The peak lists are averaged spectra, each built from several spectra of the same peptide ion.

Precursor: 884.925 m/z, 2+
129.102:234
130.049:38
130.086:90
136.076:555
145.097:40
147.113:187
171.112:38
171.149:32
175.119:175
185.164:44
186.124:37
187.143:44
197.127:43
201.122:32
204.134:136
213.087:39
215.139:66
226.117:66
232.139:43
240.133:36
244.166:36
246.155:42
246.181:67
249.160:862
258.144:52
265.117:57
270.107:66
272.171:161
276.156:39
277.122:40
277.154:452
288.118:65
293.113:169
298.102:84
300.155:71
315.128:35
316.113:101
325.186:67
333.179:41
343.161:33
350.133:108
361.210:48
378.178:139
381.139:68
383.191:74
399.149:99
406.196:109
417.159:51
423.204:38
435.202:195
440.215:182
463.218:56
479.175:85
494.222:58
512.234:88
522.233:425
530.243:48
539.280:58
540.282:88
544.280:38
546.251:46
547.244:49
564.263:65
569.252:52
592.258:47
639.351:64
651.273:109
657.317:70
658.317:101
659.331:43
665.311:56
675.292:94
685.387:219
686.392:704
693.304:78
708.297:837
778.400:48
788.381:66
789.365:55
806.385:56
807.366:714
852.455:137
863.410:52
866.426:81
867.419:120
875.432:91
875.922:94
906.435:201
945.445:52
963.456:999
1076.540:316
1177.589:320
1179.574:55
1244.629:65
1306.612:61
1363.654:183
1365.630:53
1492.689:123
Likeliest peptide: LYEGETLGVVGESGC[Propionamide]GK (99%)
Explained intensity: 69%
Protein: Oligopeptide transport ATP-binding protein OppF (oppF, P77737)
Taxon: Escherichia coli
Ions assigned: 129.102 = y1-H2O, 130.086 = y1-NH3, 136.076 = Y immonium, 147.113 = y1, 171.112 = internal LG, 186.124 = y2-H2O, 187.143 = internal TL-CO, 197.127 = internal TL-H2O, 204.134 = y2, 215.139 = internal TL, 249.160 = a2, 265.117 = internal YE-CO, 270.107 = internal GET-H2O, 277.154 = b2, 288.118 = internal GET, 293.113 = internal YE, 298.102 = internal EGE-H2O, 316.113 = internal EGE, 350.133 = internal YEG, 378.178 = y3, 406.196 = b3, 417.159 = internal EGET, 435.202 = y4, 463.218 = b4, 479.175 = internal YEGE, 522.233 = y5, 564.263 = a5, 592.258 = b5, 651.273 = y6, 665.311 = a6, 675.292 = b6-H2O, 693.304 = b6, 708.297 = y7, 778.400 = a7, 788.381 = b7-H2O, 789.365 = y8-H2O, 806.385 = b7, 807.366 = y8, 863.410 = b8, 875.922 = precursor-H2O++, 906.435 = y9, 945.445 = y10-H2O, 963.456 = y10, 1076.540 = y11, 1177.589 = y12, 1363.654 = y14, 1492.689 = y15

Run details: Taxonomy: Escherichia coli. Fragmented using HCD.